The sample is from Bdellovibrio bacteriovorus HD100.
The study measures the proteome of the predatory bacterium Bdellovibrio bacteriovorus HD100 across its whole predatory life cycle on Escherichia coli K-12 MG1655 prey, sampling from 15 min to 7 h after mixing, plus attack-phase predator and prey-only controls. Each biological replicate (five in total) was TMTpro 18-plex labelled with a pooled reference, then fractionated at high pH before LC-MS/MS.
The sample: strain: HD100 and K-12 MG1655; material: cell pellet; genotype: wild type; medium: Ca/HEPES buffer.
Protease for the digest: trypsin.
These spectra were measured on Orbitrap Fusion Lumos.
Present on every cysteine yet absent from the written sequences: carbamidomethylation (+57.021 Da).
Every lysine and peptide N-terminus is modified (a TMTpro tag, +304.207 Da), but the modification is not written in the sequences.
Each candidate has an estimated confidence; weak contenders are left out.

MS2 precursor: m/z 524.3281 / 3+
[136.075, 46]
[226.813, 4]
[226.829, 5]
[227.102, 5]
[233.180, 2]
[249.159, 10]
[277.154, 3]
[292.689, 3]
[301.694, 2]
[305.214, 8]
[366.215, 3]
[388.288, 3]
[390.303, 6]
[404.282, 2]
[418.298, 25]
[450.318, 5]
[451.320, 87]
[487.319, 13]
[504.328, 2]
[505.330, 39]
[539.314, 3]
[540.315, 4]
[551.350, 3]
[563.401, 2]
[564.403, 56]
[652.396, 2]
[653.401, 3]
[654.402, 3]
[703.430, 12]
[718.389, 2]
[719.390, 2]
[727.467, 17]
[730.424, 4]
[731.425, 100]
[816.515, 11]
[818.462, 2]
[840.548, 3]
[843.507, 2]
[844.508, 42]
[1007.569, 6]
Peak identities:
ion	m/z
y1 +K	451.320
y2 +L	564.403
y3 +Y	727.467
y4 +L	840.548
b1 +I	418.298
b2 +S	505.330
b4 +PE	731.425
b5 +L	844.508
b6 +Y	1007.569
b2-H2O	487.319
a1	390.303
a4	703.430
a5	816.515
int. PE	227.102
int. LY-CO	249.159
int. LY	277.154
Y immonium	136.075
intact tag	305.214
Candidate: ISPELYLK 99%
Formula: C62[13C]14H125N11[15N]4O19
Monoisotopic mass: 1569.9627 Da
Explained intensity: 88%
Bonds covered: 6 of 7
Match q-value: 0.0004